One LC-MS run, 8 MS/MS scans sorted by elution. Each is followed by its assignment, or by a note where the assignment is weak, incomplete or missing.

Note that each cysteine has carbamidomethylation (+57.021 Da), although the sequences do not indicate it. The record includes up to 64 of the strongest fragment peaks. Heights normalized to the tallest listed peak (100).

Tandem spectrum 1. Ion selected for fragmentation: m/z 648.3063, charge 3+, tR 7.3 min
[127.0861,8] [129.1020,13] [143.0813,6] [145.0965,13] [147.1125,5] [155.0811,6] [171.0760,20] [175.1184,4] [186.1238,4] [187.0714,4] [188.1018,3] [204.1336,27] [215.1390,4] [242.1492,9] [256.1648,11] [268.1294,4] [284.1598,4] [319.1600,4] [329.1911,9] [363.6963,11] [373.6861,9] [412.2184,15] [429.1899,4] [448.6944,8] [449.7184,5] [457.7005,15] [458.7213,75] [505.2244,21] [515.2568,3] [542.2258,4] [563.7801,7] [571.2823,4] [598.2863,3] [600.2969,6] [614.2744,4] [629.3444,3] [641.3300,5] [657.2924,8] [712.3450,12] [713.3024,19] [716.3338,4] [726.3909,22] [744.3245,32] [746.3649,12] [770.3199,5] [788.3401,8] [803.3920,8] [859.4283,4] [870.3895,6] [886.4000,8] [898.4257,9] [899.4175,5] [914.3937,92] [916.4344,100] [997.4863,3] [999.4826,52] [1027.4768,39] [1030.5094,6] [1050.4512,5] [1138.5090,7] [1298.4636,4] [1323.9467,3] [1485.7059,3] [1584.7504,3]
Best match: GERGEAGSP[Oxidation]GIP[Oxidation]GP[Oxidation]KGEDGK
Match probability: 0.75
Neutral mass: 1941.897 Da
Identified fragments: 129.1020 is y1-H2O, 143.0813 is internal-P[Oxidation]G-CO, 147.1125 is y1, 171.0760 is internal-P[Oxidation]G, 186.1238 is y2-H2O, 187.0714 is b2, 204.1336 is y2, 242.1492 is internal-P[Oxidation]K, 284.1598 is internal-P[Oxidation]GI, 319.1600 is y3, 373.6861 is y7++, 412.2184 is internal-P[Oxidation]GP[Oxidation]K, 429.1899 is b9++, 448.6944 is b10-H2O++, 449.7184 is y9-H2O++, 457.7005 is b10++, 458.7213 is y9++, 505.2244 is y5, 600.2969 is y12++, 657.2924 is b7, 716.3338 is a8, 744.3245 is b8, 746.3649 is y7, 803.3920 is y8, 870.3895 is b18++, 886.4000 is a10, 898.4257 is y9-H2O, 914.3937 is b10, 916.4344 is y9, 999.4826 is a11, 1027.4768 is b11

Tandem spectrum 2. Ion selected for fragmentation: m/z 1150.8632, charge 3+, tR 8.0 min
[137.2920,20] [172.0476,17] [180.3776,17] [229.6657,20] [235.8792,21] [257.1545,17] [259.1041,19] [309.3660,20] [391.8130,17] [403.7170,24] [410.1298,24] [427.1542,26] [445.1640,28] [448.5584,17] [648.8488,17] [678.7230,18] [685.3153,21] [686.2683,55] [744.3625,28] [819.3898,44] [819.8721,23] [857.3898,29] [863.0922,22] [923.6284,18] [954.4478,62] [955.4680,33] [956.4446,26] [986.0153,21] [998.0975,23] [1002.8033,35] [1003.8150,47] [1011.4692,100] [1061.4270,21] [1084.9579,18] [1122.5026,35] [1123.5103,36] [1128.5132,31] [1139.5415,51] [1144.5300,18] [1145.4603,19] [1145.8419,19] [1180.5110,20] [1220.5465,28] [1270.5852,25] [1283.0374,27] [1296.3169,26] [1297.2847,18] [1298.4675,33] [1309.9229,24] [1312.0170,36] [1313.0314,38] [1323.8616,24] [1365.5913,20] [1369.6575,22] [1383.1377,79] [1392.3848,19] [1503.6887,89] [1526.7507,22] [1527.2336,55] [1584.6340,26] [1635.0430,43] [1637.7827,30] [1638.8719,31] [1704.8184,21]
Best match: GNSGEP[Oxidation]GAP[Oxidation]GNKGDTGAKGEP[Oxidation]GATGVQGPP[Oxidation]GPAGEEGK
Match probability: 0.35
Neutral mass: 3449.568 Da
Identified fragments: 259.1041 is b3, 427.1542 is b5-H2O, 445.1640 is b5, 686.2683 is b8, 744.3625 is y8, 819.3898 is y18++, 857.3898 is y9, 954.4478 is y10, 1011.4692 is y11, 1122.5026 is y12-NH3, 1123.5103 is y12-NH3 M+1, 1139.5415 is y12, 1220.5465 is b27++, 1383.1377 is y30++, 1503.6887 is y33++, 1637.7827 is y18

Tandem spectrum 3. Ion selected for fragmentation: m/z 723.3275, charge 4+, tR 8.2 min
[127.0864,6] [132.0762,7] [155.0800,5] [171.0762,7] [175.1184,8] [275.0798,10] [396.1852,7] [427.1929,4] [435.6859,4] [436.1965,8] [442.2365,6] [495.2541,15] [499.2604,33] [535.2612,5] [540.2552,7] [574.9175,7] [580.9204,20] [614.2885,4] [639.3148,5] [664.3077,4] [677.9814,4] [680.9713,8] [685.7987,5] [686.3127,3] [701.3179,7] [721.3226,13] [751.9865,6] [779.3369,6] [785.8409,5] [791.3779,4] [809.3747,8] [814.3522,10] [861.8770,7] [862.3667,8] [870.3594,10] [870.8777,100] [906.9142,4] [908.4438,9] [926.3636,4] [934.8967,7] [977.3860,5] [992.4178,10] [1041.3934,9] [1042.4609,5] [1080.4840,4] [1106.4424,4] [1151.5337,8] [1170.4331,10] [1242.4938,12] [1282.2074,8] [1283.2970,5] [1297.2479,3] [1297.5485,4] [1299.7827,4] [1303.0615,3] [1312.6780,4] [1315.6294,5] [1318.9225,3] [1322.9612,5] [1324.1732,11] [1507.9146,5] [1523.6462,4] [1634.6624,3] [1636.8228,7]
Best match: GPP[Oxidation]GAVGSP[Oxidation]GVNGAP[Oxidation]GEAGRDGNP[Oxidation]GSDGPP[Oxidation]GR
Match probability: 0.65
Runners-up: GP[Oxidation]PGAVGSP[Oxidation]GVNGAP[Oxidation]GEAGRDGNP[Oxidation]GSDGPP[Oxidation]GR (prob. 0.05)
Localization is not certain.
Neutral mass: 2889.281 Da
Identified fragments (top candidate): 127.0864 is a2, 155.0800 is b2, 171.0762 is internal-P[Oxidation]G, 175.1184 is y1, 396.1852 is b5, 427.1929 is y9-H2O++, 436.1965 is y9++, 442.2365 is y4, 495.2541 is b6, 499.2604 is y5, 580.9204 is y18+++, 614.2885 is y6, 685.7987 is y14++, 701.3179 is y7, 721.3226 is y15++, 785.8409 is y16++, 809.3747 is b10, 814.3522 is y17++, 861.8770 is y18-H2O++, 862.3667 is y18-NH3++, 870.8777 is y18++, 908.4438 is b11, 934.8967 is y20++, 1042.4609 is y11

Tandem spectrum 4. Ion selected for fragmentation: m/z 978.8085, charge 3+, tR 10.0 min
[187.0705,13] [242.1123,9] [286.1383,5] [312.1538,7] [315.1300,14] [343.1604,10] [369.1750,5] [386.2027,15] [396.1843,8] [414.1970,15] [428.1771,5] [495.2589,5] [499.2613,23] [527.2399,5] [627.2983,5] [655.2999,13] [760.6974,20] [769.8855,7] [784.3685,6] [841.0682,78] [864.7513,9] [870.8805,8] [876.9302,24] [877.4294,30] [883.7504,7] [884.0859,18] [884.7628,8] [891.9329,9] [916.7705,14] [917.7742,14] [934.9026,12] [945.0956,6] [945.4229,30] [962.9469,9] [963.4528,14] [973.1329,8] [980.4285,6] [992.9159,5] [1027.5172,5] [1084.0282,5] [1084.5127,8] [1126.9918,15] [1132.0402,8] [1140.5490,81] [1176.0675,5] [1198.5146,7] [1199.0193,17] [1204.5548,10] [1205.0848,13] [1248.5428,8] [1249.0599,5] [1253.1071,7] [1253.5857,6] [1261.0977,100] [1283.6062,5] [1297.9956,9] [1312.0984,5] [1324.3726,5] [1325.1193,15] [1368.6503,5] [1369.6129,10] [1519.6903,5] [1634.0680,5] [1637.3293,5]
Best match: GEVGAP[Oxidation]GAP[Oxidation]GGKGDSGAP[Oxidation]GERGPP[Oxidation]GTAGIP[Oxidation]GAR
Match probability: 0.35
Neutral mass: 2933.404 Da
Identified fragments: 187.0705 is b2, 242.1123 is internal-GAP[Oxidation], 286.1383 is b3, 343.1604 is b4, 369.1750 is internal-PP[Oxidation]GT, 386.2027 is a5, 396.1843 is b5-H2O, 414.1970 is b5, 527.2399 is b6, 655.2999 is b8, 876.9302 is y19++, 877.4294 is y19++ M+1, 883.7504 is y30+++, 884.0859 is y30+++ M+1, 916.7705 is y31+++, 962.9469 is y21++, 963.4528 is y21++ M+1, 973.1329 is precursor-NH3+++, 1084.0282 is y24++, 1132.0402 is y25-NH3++, 1140.5490 is y25++, 1176.0675 is y26++, 1261.0977 is y28++, 1325.1193 is y30++

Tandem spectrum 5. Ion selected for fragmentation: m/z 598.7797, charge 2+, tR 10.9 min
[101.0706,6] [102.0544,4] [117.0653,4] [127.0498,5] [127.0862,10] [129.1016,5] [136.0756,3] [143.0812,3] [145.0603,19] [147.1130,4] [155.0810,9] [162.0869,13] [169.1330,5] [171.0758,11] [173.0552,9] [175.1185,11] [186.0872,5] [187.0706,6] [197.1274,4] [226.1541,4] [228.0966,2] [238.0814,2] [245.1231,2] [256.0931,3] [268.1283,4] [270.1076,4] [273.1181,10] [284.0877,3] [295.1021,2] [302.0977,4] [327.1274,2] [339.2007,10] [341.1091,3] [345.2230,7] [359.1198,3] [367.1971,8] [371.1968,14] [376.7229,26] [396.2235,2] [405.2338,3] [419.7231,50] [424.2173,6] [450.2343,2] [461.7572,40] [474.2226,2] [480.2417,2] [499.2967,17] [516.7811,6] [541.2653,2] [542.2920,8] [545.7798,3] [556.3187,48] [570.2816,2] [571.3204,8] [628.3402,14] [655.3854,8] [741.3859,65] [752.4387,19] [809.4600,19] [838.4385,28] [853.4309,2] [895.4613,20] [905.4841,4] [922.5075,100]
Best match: GDEGPP[Oxidation]GPEGLR
Match probability: 0.90
Formula: C49H77N15O20
Error: -1.7 ppm
Neutral mass: 1195.545 Da
Identified fragments: 102.0544 is imm. E, 145.0603 is a2, 173.0552 is b2, 175.1185 is y1, 268.1283 is internal-GPP[Oxidation], 284.0877 is b3-H2O, 302.0977 is b3, 341.1091 is b4-H2O, 345.2230 is y3, 359.1198 is b4, 371.1968 is y7++, 419.7231 is y8++, 571.3204 is y5, 628.3402 is y6, 741.3859 is y7, 838.4385 is y8, 895.4613 is y9

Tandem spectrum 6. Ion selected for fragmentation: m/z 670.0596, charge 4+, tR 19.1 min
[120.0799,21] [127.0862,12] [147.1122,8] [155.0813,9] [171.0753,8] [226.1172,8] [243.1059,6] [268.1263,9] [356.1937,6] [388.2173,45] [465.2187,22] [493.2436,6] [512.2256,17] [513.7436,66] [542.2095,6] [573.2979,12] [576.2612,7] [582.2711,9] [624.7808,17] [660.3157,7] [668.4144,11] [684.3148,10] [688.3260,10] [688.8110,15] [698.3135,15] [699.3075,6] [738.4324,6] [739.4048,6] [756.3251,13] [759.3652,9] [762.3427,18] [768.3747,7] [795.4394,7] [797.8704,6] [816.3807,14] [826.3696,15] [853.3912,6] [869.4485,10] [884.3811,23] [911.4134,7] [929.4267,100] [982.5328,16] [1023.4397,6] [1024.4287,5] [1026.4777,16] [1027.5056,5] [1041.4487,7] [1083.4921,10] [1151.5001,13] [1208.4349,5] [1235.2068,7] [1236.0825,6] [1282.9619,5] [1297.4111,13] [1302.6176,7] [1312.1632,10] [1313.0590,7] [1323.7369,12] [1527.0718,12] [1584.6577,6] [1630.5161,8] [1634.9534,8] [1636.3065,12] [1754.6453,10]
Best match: GAP[Oxidation]GDRGEAGPP[Oxidation]GPAGFAGPP[Oxidation]GADGQP[Oxidation]GAK
Match probability: 0.70
Neutral mass: 2676.209 Da
Identified fragments: 120.0799 is imm. F, 127.0862 is internal-GP-CO, 147.1122 is y1, 155.0813 is internal-GP, 171.0753 is internal-P[Oxidation]G, 226.1172 is internal-AGP, 268.1263 is internal-GPP[Oxidation], 388.2173 is y4, 465.2187 is y10++, 513.7436 is y11++, 573.2979 is y6, 576.2612 is b13++, 624.7808 is b14++, 688.3260 is y7, 688.8110 is b16++, 756.3251 is b8, 759.3652 is y8, 762.3427 is b17++, 797.8704 is b18++, 816.3807 is y9, 826.3696 is b19++, 884.3811 is b10, 911.4134 is y10-H2O, 929.4267 is y10, 1026.4777 is y11, 1083.4921 is y12, 1151.5001 is b13

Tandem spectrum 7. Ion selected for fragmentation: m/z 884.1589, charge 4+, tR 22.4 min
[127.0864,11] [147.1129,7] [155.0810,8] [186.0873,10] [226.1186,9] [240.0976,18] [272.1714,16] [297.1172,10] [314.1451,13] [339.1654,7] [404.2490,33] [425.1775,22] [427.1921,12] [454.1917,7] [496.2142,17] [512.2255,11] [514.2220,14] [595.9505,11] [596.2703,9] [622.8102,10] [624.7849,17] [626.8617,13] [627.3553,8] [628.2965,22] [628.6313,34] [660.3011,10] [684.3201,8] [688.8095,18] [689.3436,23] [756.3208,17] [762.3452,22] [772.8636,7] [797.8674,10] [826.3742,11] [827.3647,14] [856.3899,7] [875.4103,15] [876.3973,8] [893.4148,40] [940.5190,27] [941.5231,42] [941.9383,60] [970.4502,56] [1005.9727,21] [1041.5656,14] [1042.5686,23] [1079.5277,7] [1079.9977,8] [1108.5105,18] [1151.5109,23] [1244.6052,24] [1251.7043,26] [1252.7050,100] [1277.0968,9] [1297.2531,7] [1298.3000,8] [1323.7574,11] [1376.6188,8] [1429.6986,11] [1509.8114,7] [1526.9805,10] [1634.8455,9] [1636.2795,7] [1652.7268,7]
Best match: GAP[Oxidation]GDRGEAGPP[Oxidation]GPAGFAGPP[Oxidation]GADGQP[Oxidation]GAKGEP[Oxidation]GDTGVK
Match probability: 0.55
Neutral mass: 3532.606 Da
Identified fragments: 127.0864 is internal-GP-CO, 147.1129 is y1, 155.0810 is internal-GP, 186.0873 is internal-GQ, 226.1186 is internal-AGP, 314.1451 is b7++, 339.1654 is internal-AGPP[Oxidation], 404.2490 is y4, 454.1917 is internal-PP[Oxidation]GAD, 595.9505 is y19+++, 622.8102 is y13++, 624.7849 is b14++, 628.2965 is y20+++, 628.6313 is y20+++ M+1, 660.3011 is b15++, 688.8095 is b16++, 689.3436 is y7, 756.3208 is b8, 762.3452 is b17++, 772.8636 is y16++, 797.8674 is b18++, 826.3742 is b19++, 827.3647 is b9, 875.4103 is y9, 893.4148 is y19++, 941.9383 is y20++, 970.4502 is y21++, 1005.9727 is y22++, 1151.5109 is b13, 1244.6052 is y13, 1277.0968 is y28++, 1376.6188 is b16, 1429.6986 is y15

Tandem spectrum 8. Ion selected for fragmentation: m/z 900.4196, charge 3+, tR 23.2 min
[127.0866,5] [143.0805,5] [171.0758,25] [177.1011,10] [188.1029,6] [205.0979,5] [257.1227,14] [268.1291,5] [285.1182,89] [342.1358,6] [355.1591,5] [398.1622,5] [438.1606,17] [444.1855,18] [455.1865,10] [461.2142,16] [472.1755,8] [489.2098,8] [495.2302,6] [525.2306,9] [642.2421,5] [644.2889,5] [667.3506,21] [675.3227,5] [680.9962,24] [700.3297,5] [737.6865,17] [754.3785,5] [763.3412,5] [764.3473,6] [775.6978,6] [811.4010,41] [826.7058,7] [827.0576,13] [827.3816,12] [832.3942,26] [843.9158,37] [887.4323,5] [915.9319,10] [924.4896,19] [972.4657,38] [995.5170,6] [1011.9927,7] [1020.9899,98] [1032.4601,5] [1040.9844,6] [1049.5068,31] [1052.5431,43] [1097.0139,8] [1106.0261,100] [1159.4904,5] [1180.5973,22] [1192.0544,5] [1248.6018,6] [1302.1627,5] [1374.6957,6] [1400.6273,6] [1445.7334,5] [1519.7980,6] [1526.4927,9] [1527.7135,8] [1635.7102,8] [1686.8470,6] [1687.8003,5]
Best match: GFP[Oxidation]GNP[Oxidation]GPP[Oxidation]GSP[Oxidation]GAAGHQGAIGSP[Oxidation]GPAGPR
Match probability: 0.65
Neutral mass: 2698.237 Da
Identified fragments: 143.0805 is internal-AA, 171.0758 is internal-P[Oxidation]G, 177.1011 is a2, 205.0979 is b2, 257.1227 is internal-QGA, 268.1291 is internal-P[Oxidation]GP, 285.1182 is internal-P[Oxidation]GN, 355.1591 is internal-PP[Oxidation]GS, 398.1622 is internal-P[Oxidation]GNP[Oxidation], 455.1865 is internal-P[Oxidation]GNP[Oxidation]G, 461.2142 is a5, 472.1755 is b5-NH3, 489.2098 is b5, 525.2306 is internal-P[Oxidation]GPP[Oxidation]GS, 642.2421 is b7-NH3, 667.3506 is y7, 754.3785 is y8, 811.4010 is y9, 832.3942 is y28+++, 843.9158 is y19++, 887.4323 is y20++, 915.9319 is y21++, 924.4896 is y10, 972.4657 is y22++, 995.5170 is y11, 1011.9927 is y23-H2O++, 1020.9899 is y23++, 1040.9844 is y24-NH3++, 1049.5068 is y24++, 1052.5431 is y12, 1097.0139 is y25-H2O++, 1106.0261 is y25++, 1180.5973 is y13, 1374.6957 is y15, 1445.7334 is y16, 1686.8470 is y19

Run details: Peptides were produced with trypsin as the protease. Acquisition was done on LTQ Orbitrap Velos.